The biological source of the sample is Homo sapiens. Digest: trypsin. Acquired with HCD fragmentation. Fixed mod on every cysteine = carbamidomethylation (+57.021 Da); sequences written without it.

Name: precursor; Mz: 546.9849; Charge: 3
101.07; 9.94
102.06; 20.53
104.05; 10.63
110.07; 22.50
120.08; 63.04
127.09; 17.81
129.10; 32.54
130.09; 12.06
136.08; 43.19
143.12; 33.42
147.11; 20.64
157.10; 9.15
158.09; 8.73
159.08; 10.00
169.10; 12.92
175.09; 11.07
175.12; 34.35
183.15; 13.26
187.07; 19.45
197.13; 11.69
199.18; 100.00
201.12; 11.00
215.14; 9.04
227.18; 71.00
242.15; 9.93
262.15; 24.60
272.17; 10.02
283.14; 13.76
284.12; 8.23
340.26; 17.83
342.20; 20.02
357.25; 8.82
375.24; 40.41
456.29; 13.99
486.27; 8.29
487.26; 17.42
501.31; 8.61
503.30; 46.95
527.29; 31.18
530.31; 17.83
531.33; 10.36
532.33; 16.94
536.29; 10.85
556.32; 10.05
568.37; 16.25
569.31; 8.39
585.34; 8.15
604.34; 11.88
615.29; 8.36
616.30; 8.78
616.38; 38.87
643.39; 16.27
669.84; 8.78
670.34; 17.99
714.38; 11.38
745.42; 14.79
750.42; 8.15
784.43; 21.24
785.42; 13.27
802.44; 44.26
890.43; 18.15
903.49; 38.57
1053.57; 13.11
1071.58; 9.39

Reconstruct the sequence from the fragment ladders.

Precursor record: m/z 546.9849 | charge 3+ | neutral mass 1637.933 Da.

Stepping through the y ions from the C-terminus, beginning from water plus a proton (19.018):
y1 175.12: +156.10 = R
y2 262.15: +87.03 = S
y3 375.24: +113.09 = L/I
y4 503.30: +128.06 = Q
y5 616.38: +113.08 = L/I
y6 745.42: +129.04 = E
y7 802.44: +57.02 = G
y8 903.49: +101.05 = T
y10 1071.58: +168.09 = a gap, perhaps A + P
MH+ minus the last y ion: 567.36 = an unresolved gap

The b-ion series, read from the N-terminus, with a start of 1.007 (one proton):
b2 227.18: +226.17 = maybe L/I + L/I
b3 340.26: +113.08 = L/I
b5 568.37: +228.11 = a gap, perhaps D + L/I, or E + V, or M + P

These singly charged ions give only part of the sequence: {226.17}L{228.11}{168.09}TGELQLSR. I and L are not distinguished.

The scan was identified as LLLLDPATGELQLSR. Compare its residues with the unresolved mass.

Gap 226.17 -> LL (226.168)
Gap 228.11 -> LD (228.111)
Gap 168.09 -> PA (168.090)
Peptide mass: 1637.935 Da (calculated).

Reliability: confident
Assignments:
199.18: a2
227.18: b2
503.30: y4
802.44: y7
375.24: y3
616.38: y5
903.49: y8
175.12: y1
527.29: y10-H2O^2
262.15: y2
784.43: y7-H2O
102.06: E immonium
342.20: int(LLD)
187.07: int(GE)
340.26: b3
568.37: b5
745.42: y6
785.42: y7-NH3
1053.57: y10-H2O
169.10: int(PA)
201.12: int(LS)
536.29: y10^2
159.08: int(TG)
101.07: Q immonium
242.15: int(LQ)
1071.58: y10
158.09: y1-NH3
486.27: y4-NH3
284.12: int(DPA)